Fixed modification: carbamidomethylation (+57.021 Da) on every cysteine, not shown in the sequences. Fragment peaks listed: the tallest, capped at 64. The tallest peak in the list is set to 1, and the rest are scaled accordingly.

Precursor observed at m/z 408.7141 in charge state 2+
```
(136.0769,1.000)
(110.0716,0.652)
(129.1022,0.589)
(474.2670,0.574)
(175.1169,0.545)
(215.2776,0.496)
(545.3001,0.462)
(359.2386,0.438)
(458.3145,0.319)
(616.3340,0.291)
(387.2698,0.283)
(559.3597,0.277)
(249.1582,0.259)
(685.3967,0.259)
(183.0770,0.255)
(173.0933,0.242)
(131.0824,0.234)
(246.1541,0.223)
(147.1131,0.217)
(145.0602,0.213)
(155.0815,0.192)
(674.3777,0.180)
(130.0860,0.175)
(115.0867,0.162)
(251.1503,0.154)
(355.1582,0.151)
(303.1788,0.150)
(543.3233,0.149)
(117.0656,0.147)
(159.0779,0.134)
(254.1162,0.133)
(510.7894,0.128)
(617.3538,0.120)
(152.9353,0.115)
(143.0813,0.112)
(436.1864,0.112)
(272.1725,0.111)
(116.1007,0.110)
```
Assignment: EAAADLAR
Confidence: confident
Other candidates: none close
Modifications: none; Formula: C33H57N11O13; Theoretical neutral mass: 815.4137 Da; Mass error: -0.1 ppm; Intensity explained: 31%; Protein's organism: Mycobacterium tuberculosis; Observed mass: 815.414 Da; Residues whose order the peaks leave open: E1-A2
Annotation:
```
(136.0769,1.000) (?)
(110.0716,0.652) (?)
(129.1022,0.589) (?)
(474.2670,0.574) (y4)
(175.1169,0.545) (y1)
(215.2776,0.496) (?)
(545.3001,0.462) (y5)
(359.2386,0.438) (y3)
(458.3145,0.319) (?)
(616.3340,0.291) (y6)
(387.2698,0.283) (?)
(559.3597,0.277) (?)
(249.1582,0.259) (?)
(685.3967,0.259) (?)
(183.0770,0.255) (b2-H2O)
(173.0933,0.242) (a2)
(131.0824,0.234) (?)
(246.1541,0.223) (y2)
(147.1131,0.217) (?)
(145.0602,0.213) (?)
(155.0815,0.192) (?)
(674.3777,0.180) (?)
(130.0860,0.175) (?)
(115.0867,0.162) (?)
(251.1503,0.154) (?)
(355.1582,0.151) (?)
(303.1788,0.150) (?)
(543.3233,0.149) (?)
(117.0656,0.147) (?)
(159.0779,0.134) (?)
(254.1162,0.133) (b3-H2O)
(510.7894,0.128) (?)
(617.3538,0.120) (?)
(152.9353,0.115) (?)
(143.0813,0.112) (?)
(436.1864,0.112) (?)
(272.1725,0.111) (?)
(116.1007,0.110) (?)
```

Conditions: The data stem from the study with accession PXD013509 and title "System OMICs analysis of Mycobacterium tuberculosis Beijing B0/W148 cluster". The sample was sourced from Mycobacterium tuberculosis. The sample: material: cells; medium: Middlebrook 7H9 with OADC; extract: whole-cell lysate, in-gel trypsin digest. Digestion protease: trypsin. Measurements were performed with Q Exactive as the instrument.